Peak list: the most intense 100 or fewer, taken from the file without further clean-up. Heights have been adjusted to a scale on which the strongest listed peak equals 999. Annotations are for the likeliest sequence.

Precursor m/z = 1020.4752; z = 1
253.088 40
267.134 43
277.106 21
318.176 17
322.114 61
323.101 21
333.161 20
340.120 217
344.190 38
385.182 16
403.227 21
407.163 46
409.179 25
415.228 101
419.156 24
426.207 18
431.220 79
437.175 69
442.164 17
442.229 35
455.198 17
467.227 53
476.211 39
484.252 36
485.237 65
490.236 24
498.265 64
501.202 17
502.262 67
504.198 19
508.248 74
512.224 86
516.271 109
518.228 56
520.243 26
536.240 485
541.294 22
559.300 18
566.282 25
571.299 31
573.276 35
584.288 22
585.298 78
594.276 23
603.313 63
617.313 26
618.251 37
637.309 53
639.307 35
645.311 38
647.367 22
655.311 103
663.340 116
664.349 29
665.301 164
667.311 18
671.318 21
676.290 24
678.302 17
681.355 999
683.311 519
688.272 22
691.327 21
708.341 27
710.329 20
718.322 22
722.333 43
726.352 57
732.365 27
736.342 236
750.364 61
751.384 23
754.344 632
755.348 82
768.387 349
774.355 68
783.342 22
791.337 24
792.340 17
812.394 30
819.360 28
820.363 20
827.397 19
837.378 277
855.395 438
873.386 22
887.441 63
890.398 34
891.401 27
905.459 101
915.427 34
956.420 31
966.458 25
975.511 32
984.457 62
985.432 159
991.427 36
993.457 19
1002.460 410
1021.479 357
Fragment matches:
267.134 → y2 +TF
485.237 → y4 +FA
681.355 → y6 +PV
768.387 → y7 +S
905.459 → y8 +H
253.088 → b2 +DH
340.120 → b3 +S
437.175 → b4 +P
536.240 → b5 +V
683.311 → b6 +F
754.344 → b7 +A
855.395 → b8 +T
467.227 → y4-H2O
566.282 → y5-H2O
663.340 → y6-H2O
750.364 → y7-H2O
887.441 → y8-H2O
419.156 → b4-H2O
518.228 → b5-H2O
665.301 → b6-H2O
736.342 → b7-H2O
837.378 → b8-H2O
409.179 → a4
508.248 → a5
655.311 → a6
726.352 → a7
827.397 → a8
1002.460 → precursor-H2O
318.176 → int(VFA)
344.190 → int(PVF)
415.228 → int(PVFA)
431.220 → int(SPVF)
516.271 → int(PVFAT)
664.349 → y6-H2O iso1
755.348 → b7 iso1
Suggested sequence: DHSPVFATF [high, 99%]
Chemical formula: C48H65N11O14; Calculated monoisotopic mass: 1019.4712 Da; Precursor error: -3.3 ppm; Intensity explained: 71%; Taxon: Homo sapiens; Order not fixed by the main ion series: none

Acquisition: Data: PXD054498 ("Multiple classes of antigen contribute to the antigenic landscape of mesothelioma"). The sample was prepared from Homo sapiens. Sample preparation did not include digestion with a protease. Acquired on Bruker Daltonics timsTOF series.